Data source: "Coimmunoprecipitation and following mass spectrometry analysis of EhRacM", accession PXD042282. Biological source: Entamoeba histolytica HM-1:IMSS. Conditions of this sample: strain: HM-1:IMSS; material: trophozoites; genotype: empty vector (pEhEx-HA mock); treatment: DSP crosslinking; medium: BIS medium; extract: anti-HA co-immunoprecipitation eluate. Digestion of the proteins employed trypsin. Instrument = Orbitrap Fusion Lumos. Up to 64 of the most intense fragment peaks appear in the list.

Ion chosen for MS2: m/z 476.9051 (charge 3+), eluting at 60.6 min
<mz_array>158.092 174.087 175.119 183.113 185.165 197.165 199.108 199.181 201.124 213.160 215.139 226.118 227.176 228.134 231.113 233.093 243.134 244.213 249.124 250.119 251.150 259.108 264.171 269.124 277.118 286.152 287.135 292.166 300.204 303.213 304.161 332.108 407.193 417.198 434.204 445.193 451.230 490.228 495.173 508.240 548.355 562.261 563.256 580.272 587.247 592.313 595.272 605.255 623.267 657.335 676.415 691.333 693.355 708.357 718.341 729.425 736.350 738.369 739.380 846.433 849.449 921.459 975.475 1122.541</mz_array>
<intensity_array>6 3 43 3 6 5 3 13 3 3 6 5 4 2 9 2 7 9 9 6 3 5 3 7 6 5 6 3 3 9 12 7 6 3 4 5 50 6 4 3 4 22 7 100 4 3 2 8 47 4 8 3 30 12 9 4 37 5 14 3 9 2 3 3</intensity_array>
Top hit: KYDTDLLEFER, firm, 99%
Modifications: none; Chemical formula: C64H97N15O22; Calculated monoisotopic mass: 1427.6933 Da; Intensity explained: 76%; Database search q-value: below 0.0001; From protein: START domain-containing protein (EHI_080260, C4M8Y1); Protein's organism: Entamoeba histolytica; Observed mass: 1427.693 Da; Order not fixed by the main ion series: K1-Y2
Fragment assignments: 175.119 = y1 | 304.161 = y2 | 451.230 = y3 | 226.118 = y3^2 | 580.272 = y4 | 693.355 = y5 | 921.459 = y7 | 292.166 = b2 | 407.193 = b3 | 508.240 = b4 | 623.267 = b5 | 736.350 = b6 | 158.092 = y1-17 | 286.152 = y2-18 | 287.135 = y2-17 | 434.204 = y3-17 | 562.261 = y4-18 | 490.228 = b4-18 | 605.255 = b5-18 | 718.341 = b6-18 | 264.171 = a2 | 595.272 = a5 | 708.357 = a6 | 199.181 = int LL-28 | 215.139 = int LE-28 | 227.176 = int LL | 243.134 = int LE | 249.124 = int EF-28 | 259.108 = int EF-18 | 277.118 = int EF | 332.108 = int DTD | 445.193 = int DTDL | 495.173 = int YDTD